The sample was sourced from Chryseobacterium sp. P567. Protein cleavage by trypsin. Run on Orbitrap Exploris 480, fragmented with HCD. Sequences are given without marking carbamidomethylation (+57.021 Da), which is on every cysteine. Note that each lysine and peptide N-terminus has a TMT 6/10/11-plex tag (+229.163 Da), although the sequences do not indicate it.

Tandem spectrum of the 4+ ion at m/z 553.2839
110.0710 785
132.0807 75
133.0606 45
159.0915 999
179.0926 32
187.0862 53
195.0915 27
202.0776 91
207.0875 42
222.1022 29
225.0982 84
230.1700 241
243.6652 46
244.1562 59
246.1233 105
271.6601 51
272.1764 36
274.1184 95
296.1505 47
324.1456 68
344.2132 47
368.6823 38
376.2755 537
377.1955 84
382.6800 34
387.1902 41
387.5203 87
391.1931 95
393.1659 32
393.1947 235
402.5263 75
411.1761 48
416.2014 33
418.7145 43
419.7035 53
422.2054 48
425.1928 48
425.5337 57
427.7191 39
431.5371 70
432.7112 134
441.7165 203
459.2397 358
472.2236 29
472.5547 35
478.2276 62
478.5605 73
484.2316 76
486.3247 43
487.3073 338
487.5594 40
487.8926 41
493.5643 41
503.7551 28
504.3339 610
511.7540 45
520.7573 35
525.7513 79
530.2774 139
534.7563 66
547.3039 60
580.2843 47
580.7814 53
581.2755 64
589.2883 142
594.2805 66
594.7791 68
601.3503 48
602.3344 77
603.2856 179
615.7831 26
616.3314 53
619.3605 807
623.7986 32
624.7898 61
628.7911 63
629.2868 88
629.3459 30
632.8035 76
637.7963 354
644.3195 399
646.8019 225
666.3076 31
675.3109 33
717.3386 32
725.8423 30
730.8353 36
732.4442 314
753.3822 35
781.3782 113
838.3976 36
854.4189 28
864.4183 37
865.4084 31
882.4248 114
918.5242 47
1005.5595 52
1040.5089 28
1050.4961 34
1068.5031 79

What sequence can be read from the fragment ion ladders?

The precursor, m/z 553.2839 with charge state 4+, has neutral mass 2209.106 Da.

y ladder, read from the C-terminal end, beginning with water plus a proton (19.018):
y1 376.2755: +357.2577 = K(+229.16)
y2 504.3339: +128.0584 = Q
y3 619.3605: +115.0266 = D
y4 732.4442: +113.0837 = L/I
y5 918.5242: +186.0800 = W
y6 1005.5595: +87.0353 = S
Last y ion to whole peptide (MH+): 1204.55 = an unread stretch

b ions in order from the N-terminus, measured from a proton (1.007):
b1 344.2132: +343.2059 = N with the terminal +229.16
b2 459.2397: +115.0265 = D
b3 530.2774: +71.0377 = A
b4 644.3195: +114.0421 = N
b5 781.3782: +137.0587 = H
b6 882.4248: +101.0466 = T
b7 1068.5031: +186.0783 = W

From b 1068.5031, y 1005.5595 and the neutral mass: 137.06 = H

The sequence assigned to this spectrum is NDANHTWHSWLDQK, and its computed mass is 2209.107 Da. These steps cannot tell L from I.

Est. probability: 0.99
Labelled peaks: 110.0710 = immonium H | 159.0915 = immonium W | 207.0875 = int(HS-H2O) | 225.0982 = int(HS) | 230.1700 = intact tag | 244.1562 = y2-NH3++ | 246.1233 = int(SW-CO) | 274.1184 = int(SW) | 296.1505 = int(WH-CO) | 324.1456 = int(WH) | 344.2132 = b1 | 376.2755 = y1 | 382.6800 = b5-NH3++ | 391.1931 = b5++ | 393.1659 = int(WHS-H2O) | 402.5263 = b8+++ | 411.1761 = int(WHS) | 425.1928 = int(HTW) | 431.5371 = b9+++ | 432.7112 = b6-H2O++ | 441.7165 = b6++ | 459.2397 = b2 | 486.3247 = y2-H2O | 487.3073 = y2-NH3 | 493.5643 = b10+++ | 504.3339 = y2 | 525.7513 = b7-H2O++ | 530.2774 = b3 | 534.7563 = b7++ | 594.2805 = b8-H2O++ | 594.7791 = b8-H2O++ 13C | 601.3503 = y3-H2O | 602.3344 = y3-NH3 | 603.2856 = b8++ | 619.3605 = y3 | 637.7963 = b9-H2O++ | 644.3195 = b4 | 646.8019 = b9++ | 730.8353 = b10-H2O++ | 732.4442 = y4 | 753.3822 = a5 | 781.3782 = b5 | 864.4183 = b6-H2O | 882.4248 = b6 | 918.5242 = y5 | 1005.5595 = y6 | 1040.5089 = a7 | 1050.4961 = b7-H2O | 1068.5031 = b7